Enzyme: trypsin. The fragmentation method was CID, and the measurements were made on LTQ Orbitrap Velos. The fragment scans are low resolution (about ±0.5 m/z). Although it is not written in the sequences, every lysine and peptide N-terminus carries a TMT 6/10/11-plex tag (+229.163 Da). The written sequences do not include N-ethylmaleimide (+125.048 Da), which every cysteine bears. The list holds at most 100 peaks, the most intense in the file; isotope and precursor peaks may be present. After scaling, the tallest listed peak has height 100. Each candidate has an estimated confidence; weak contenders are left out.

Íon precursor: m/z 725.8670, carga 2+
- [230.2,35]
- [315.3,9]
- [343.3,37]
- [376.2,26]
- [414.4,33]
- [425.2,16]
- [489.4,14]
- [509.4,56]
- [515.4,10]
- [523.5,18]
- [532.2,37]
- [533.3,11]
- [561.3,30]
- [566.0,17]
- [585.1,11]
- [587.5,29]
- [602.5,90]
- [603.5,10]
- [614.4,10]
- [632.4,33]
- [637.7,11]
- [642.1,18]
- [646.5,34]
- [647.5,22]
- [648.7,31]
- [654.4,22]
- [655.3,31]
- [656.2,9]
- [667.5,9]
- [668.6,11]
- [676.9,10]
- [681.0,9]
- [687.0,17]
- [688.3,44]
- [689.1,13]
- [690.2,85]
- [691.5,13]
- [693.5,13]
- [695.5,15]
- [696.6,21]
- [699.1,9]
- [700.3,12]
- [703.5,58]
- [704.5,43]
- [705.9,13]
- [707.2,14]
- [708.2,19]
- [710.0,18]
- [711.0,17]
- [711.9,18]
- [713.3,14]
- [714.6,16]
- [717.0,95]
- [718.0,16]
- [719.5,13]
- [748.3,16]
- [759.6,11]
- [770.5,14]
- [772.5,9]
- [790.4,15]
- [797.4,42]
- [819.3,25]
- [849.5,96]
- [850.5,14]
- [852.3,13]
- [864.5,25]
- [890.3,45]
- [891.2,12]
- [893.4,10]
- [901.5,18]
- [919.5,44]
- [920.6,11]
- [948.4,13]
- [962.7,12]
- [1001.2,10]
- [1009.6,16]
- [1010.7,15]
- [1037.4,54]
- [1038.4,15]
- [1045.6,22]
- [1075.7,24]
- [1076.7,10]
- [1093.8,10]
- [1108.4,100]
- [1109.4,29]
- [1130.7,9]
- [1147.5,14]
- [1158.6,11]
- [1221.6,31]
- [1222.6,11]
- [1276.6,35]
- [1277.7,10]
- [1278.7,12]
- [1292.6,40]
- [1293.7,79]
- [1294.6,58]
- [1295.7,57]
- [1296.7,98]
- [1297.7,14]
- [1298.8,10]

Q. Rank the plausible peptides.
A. LAFAASECER [0.99]

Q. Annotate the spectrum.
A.
mz,ion
1108.4,y_9
717.0,p-H2O^2+
703.5,b_5
1037.4,y_8
890.3,y_7
919.5,b_7
343.3,b_1
532.2,y_3
1276.6,b_9
632.4,b_4
414.4,b_2
561.3,b_3
1109.4,y_9 M+1
819.3,y_6
901.5,b_7-H2O
748.3,y_5
790.4,b_6
1038.4,y_8 M+1
1147.5,b_8
891.2,y_7 M+1
920.6,b_7 M+1
614.4,b_4-H2O
1277.7,b_9 M+1
315.3,a_1
772.5,b_6-H2O